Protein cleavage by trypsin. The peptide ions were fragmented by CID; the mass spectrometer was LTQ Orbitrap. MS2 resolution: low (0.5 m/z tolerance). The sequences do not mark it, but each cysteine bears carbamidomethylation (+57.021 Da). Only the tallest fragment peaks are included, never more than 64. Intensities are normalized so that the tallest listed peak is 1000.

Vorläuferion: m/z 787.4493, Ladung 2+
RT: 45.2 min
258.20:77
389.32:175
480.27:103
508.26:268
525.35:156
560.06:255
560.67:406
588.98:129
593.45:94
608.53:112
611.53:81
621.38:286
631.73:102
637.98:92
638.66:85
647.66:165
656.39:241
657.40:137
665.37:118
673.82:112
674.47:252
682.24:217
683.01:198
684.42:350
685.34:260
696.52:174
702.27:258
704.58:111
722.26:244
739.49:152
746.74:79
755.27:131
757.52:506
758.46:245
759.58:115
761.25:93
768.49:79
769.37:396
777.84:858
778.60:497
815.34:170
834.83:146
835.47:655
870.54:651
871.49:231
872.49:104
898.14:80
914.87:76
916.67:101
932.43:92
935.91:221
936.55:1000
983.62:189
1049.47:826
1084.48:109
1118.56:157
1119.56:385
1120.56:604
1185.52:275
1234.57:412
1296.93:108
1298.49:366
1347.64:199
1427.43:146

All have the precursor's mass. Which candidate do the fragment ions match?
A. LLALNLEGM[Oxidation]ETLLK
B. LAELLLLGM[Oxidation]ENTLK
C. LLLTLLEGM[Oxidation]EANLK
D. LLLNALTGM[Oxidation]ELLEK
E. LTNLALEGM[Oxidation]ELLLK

LLLNALTGM[Oxidation]ELLEK, candidate D.

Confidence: very strong
Fragment matches: {"258.20": "y2-H2O", "389.32": "y3", "508.26": "b5-NH3", "525.35": "b5", "560.67": "y10++", "621.38": "b6-NH3", "674.47": "y12++", "739.49": "b7", "761.25": "y6-NH3", "768.49": "a8", "835.47": "y7", "936.55": "y8", "1049.47": "y9", "1120.56": "y10", "1185.52": "b11", "1234.57": "y11", "1298.49": "b12", "1347.64": "y12"}